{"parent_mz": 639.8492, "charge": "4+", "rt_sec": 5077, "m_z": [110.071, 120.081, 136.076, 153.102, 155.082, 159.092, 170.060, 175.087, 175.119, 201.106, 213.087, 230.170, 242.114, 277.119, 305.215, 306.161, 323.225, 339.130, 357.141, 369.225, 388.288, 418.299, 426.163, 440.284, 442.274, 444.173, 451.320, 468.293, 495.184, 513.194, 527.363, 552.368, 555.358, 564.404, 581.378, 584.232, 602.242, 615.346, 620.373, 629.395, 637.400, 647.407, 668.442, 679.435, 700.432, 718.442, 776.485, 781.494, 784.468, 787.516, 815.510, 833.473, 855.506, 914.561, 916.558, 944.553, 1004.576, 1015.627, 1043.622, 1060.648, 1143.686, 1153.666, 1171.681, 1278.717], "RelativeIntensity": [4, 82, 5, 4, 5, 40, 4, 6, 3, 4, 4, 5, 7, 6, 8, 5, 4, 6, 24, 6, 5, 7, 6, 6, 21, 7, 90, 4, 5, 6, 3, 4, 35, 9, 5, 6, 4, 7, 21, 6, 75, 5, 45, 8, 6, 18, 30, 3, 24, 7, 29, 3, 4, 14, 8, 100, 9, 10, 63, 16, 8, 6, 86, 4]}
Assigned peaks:
  451.32 y1
  637.40 y2
  784.47 y3
  855.51 y4
  442.27 b1
  555.36 b2
  668.44 b3
  815.51 b4
  944.55 b5
  1043.62 b6
  1171.68 b7
  620.37 y2-NH3
  1153.67 b7-H2O
  527.36 a2
  787.52 a4
  916.56 a5
  1015.63 a6
  1143.69 a7
  155.08 PG internal
  242.11 PGS internal
  277.12 FE internal
  357.14 PGSD internal
  444.17 PGSDS internal
  110.07 imm. H
  120.08 imm. F
  159.09 imm. W
  305.22 intact tag
Putative IDs:
1. [TMTpro]-HLLFEVQPGSDSSAFWK[TMTpro] - very strong
Formula: C107[13C]14H180N24[15N]4O32
Calculated monoisotopic mass: 2555.3670 Da
Precursor mass error: +0.3 ppm
Bond coverage: 11 of 16
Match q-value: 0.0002
Observed mass: 2555.368 Da
Another precursor seems to contribute: [TMTpro]-LQTAPVPMPDLK[TMTpro], 3+, precursor 640.05. Ions: y2 564.40, b3 647.41, y3 679.44, b4 718.44, y4 776.49, b6 914.56, y6 1004.58

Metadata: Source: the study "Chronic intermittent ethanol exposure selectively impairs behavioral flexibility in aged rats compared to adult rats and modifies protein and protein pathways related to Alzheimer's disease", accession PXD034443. The sample under study is from Rattus norvegicus. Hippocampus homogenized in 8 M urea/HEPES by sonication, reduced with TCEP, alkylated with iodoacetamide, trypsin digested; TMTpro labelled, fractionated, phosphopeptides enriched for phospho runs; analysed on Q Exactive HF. The sample: material: hippocampus; time: young adult (8 weeks old at start); tmt mix: ethanol gavage and water gavage rats; fraction: 11. Protease: trypsin. Mass spectrometer used: Q Exactive HF.